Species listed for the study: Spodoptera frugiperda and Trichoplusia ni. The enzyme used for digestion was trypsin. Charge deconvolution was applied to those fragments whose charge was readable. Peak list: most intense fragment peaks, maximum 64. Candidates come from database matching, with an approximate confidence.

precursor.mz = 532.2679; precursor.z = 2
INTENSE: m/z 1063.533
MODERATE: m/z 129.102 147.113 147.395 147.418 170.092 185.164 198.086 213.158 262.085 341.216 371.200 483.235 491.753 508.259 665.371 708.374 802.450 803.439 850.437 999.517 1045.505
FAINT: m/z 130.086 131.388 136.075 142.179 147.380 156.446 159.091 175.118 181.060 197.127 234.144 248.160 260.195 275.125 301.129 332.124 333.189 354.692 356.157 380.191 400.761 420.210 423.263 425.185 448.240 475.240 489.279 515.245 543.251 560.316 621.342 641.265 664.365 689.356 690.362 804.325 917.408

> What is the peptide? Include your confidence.
NM(ox)LEHYIK
P(correct): 99%

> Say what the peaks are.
{"129.102": "y1-H2O", "130.086": "y1-NH3", "136.075": "imm. Y", "147.113": "y1", "198.086": "b2-CH4SO", "260.195": "y2", "262.085": "b2", "423.263": "y3", "475.240": "y7^2+", "560.316": "y4", "641.265": "b5", "689.356": "y5", "802.450": "y6", "804.325": "b6", "917.408": "b7"}

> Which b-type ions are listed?
b2, b5, b6 and b7.

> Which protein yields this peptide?
Dipeptidyl peptidase 3 (LOC113495042, A0A7E5VMK3, Trichoplusia ni), residues 318 to 325.